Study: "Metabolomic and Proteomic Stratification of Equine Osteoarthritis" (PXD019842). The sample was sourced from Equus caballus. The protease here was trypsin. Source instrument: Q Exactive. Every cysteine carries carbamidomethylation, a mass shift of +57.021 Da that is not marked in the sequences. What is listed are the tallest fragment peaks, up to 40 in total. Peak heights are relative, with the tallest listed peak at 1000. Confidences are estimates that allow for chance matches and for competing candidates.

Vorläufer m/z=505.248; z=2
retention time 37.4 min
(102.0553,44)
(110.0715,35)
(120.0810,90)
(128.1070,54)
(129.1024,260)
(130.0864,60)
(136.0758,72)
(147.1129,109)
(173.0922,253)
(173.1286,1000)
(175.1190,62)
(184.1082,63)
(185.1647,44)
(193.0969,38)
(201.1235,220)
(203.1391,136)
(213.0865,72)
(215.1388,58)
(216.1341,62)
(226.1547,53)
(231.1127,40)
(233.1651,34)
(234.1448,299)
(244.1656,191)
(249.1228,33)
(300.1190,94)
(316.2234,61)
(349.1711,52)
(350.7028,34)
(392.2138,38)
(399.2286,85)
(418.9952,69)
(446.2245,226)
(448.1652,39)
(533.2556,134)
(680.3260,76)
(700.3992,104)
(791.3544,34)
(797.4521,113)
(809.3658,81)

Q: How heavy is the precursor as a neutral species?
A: Applying (m/z − 1.00728) × 2 yields 1008.481 Da.

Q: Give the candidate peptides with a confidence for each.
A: {"SLEFSPDSK": "very strong"}

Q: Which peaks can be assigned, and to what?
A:
147.1129	y1
234.1448	y2
349.1711	y3
446.2245	y4
533.2556	y5
680.3260	y6
809.3658	y7
201.1235	b2
129.1024	y1-H2O
130.0864	y1-NH3
216.1341	y2-H2O
791.3544	y7-H2O
173.1286	a2
213.0865	internal PD
300.1190	internal SPD
102.0553	imm(E)
120.0810	imm(F)

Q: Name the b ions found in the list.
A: b2.

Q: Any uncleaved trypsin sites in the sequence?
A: Missed cleavages: none.

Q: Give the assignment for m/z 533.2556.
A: That's y5 at m/z 533.2556, in other words the last 5 residues (SPDSK), charge 1+.

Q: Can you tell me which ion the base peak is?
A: m/z 173.1286, ion a2, the first 2 residues (SL), charge 1+, minus CO.